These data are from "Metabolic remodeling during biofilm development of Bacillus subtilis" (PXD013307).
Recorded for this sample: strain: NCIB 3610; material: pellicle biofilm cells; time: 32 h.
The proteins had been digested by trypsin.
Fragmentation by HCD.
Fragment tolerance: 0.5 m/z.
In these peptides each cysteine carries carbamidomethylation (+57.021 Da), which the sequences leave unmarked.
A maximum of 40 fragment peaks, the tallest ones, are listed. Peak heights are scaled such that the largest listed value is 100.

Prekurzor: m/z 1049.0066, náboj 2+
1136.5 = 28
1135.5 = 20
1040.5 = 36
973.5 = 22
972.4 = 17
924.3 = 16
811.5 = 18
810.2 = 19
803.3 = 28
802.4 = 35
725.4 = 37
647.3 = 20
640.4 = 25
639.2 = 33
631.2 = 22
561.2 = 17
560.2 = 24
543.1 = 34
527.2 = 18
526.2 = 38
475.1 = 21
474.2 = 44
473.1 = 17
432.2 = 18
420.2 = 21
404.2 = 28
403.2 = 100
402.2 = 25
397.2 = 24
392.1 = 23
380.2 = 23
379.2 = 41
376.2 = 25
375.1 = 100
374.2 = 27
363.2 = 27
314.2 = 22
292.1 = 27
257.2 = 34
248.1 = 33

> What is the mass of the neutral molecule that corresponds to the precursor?
Using (m/z − 1.00728) × 2, the mass is 2095.999 Da.

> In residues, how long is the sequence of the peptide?
It contains 19 residues.

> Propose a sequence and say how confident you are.
QAGYASAPTDYGLYLFMTK
Certainty: 0.99

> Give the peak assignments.
b4-NH3 (403.2); b5-NH3 (474.2); y3 (379.2); y4 (526.2); y6 (802.4); b3 (257.2); y2 (248.1); y5 (639.2); b4-NH3 M+1 (404.2); b4-H2O (402.2); b6-H2O (560.2); a4 (392.1); b7-H2O (631.2); b4 (420.2); y9 (1135.5); y4 M+1 (527.2); b5-H2O (473.1); y8 (972.4)